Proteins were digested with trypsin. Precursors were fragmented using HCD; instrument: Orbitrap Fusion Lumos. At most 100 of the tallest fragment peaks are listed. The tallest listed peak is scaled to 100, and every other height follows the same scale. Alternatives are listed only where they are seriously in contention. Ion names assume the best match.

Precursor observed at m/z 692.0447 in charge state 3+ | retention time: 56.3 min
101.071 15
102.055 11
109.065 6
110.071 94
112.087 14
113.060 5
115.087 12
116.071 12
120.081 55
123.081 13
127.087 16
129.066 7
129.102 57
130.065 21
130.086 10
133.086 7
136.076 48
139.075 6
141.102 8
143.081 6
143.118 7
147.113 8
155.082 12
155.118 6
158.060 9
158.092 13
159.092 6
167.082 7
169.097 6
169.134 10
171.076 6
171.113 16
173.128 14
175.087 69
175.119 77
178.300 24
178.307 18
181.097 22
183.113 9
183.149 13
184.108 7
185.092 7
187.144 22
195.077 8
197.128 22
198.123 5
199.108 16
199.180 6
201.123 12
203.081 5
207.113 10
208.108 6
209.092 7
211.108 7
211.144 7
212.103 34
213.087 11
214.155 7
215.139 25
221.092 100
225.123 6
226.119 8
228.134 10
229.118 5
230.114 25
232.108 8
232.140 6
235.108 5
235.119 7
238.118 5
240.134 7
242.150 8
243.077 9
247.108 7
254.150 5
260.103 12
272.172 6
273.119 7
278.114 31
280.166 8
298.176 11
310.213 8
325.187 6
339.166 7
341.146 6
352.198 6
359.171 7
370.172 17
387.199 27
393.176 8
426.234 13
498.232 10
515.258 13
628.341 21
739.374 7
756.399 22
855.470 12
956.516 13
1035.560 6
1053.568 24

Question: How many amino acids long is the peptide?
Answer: A total of 18 residues.

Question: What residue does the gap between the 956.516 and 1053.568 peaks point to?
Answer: The two peaks differ by 97.052; this matches proline (P), residue mass 97.053.

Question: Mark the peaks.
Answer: 175.119 y1, 387.199 y3, 515.258 y4, 628.341 y5, 756.399 y6, 855.470 y7, 956.516 y8, 1053.568 y9, 215.139 b2, 158.092 y1-NH3, 273.119 y2-NH3, 370.172 y3-NH3, 498.232 y4-NH3, 739.374 y6-NH3, 1035.560 y9-H2O, 197.128 b2-H2O, 310.213 b3-H2O, 187.144 a2, 280.166 int. SLP-H2O, 298.176 int. SLP, 341.146 int. QPD, 393.176 int. TQY, 426.234 int. PTVQ, 101.071 imm(Q), 112.087 imm(R-NH3), 136.076 imm(Y)

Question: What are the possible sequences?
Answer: ITITQYTSLPTVQIQPDR
Est. probability: 99%